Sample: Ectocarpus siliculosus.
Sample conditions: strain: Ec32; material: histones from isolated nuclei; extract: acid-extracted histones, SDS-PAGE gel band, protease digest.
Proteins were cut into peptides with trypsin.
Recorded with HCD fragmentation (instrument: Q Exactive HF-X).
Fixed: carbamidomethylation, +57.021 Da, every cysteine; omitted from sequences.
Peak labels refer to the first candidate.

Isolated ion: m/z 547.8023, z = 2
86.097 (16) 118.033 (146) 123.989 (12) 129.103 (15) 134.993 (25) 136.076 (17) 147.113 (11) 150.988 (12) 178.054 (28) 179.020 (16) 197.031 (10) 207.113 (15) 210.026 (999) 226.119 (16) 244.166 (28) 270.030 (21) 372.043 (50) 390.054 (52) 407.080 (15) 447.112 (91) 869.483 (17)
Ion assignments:
147.113  y1
244.166  y2
869.483  y8
226.119  b2
129.103  y1-H2O
86.097  immonium L/I
Best match: PQGNINNLPK
Match confidence: likely
Observed mass: 1093.590 Da